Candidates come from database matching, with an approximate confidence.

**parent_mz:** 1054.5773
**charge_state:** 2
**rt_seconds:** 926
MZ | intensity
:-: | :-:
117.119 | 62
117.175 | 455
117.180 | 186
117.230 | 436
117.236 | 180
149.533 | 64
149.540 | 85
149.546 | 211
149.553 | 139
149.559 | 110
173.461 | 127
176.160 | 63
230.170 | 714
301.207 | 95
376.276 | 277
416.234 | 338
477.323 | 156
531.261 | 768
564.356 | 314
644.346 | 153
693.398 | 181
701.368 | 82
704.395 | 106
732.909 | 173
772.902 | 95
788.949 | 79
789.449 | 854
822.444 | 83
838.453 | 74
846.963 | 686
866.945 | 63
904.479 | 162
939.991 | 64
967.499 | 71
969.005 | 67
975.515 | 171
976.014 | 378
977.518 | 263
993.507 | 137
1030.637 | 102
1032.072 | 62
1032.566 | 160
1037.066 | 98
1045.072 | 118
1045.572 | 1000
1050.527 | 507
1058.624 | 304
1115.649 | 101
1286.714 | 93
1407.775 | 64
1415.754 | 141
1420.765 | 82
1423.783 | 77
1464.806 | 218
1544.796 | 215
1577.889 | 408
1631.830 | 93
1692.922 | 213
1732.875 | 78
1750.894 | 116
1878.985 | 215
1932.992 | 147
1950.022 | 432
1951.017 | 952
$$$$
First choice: (tmt)-ADDLGK(tmt)GGNEESTK(tmt)
How sure: confident
Mods: a TMT 6/10/11-plex tag on the N-terminus, a TMT 6/10/11-plex tag on K6 and a TMT 6/10/11-plex tag on K14
Molecular formula: C80[13C]12H153N20[15N]3O32
Monoisotopic mass: 2107.1366 Da
Error: +1.7 ppm
Share of listed intensity explained: 61%
Bonds covered: 12 of 13
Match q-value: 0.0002
Protein's organism: Homo sapiens
Residues whose order the peaks leave open: G8-N9
Peak identities:
whole tag: 230.17
b1+: 301.21
y1+: 376.28
b2+: 416.23
y2+: 477.32
b3+: 531.26
y3+: 564.36
b4+: 644.35
y4+: 693.40
b5+: 701.37
y9++: 704.40
y10++: 732.91
b11++: 772.90
y11++: 789.45
y5+: 822.44
y12-NH3++: 838.45
y12++: 846.96
b13++: 866.95
y13++: 904.48
y7+: 993.51
a6+: 1030.64
parent-H2O++: 1045.57
y8+: 1050.53
b6+: 1058.62
b7+: 1115.65
b9+: 1286.71
y9+: 1407.78
b10+: 1415.75
y10+: 1464.81
b11+: 1544.80
y11+: 1577.89
b12+: 1631.83
y12+: 1692.92
b13+: 1732.88

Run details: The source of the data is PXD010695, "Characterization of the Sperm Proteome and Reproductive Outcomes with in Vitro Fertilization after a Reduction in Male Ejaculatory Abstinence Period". Organism(s): Homo sapiens. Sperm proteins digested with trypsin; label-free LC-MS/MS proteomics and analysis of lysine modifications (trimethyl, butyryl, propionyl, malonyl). Conditions of this sample: material: sperm from semen; clinical group: normal. Digestion was done with trypsin. Instrument used: Orbitrap Fusion. Fragmentation used: HCD.